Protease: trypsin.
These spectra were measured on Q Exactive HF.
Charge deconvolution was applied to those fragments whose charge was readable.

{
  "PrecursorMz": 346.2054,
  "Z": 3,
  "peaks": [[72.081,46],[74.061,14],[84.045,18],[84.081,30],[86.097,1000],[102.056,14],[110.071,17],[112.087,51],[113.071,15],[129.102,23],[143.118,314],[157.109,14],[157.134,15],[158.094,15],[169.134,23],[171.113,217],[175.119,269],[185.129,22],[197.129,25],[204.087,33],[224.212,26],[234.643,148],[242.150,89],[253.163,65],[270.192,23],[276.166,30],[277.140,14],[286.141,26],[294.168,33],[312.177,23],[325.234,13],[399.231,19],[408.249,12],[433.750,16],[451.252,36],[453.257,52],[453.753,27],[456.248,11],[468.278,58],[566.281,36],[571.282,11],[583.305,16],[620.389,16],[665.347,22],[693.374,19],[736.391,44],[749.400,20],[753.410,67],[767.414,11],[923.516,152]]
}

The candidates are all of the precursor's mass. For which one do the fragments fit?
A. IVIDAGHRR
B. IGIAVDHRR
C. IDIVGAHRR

Candidate B. The counts of b and y ions that match are 4 for A, 8 for B and 4 for C.

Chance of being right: 99%
Annotated peaks:
* 72.081 = imm(V)
* 86.097 = imm(L/I)
* 110.071 = imm(H)
* 112.087 = imm(R-NH3)
* 143.118 = a2
* 157.109 = y1-H2O
* 157.134 = internal IA-CO
* 158.094 = y1-NH3
* 171.113 = b2
* 175.119 = y1
* 185.129 = internal IA
* 234.643 = y3 2+
* 242.150 = internal GIA
* 286.141 = internal AVD
* 294.168 = internal HR
* 433.750 = y7 2+
* 451.252 = y3-NH3
* 453.257 = y8-H2O 2+
* 453.753 = y8-NH3 2+
* 468.278 = y3
* 566.281 = y4-NH3
* 583.305 = y4
* 665.347 = y5-NH3
* 736.391 = y6-NH3
* 753.410 = y6
* 923.516 = y8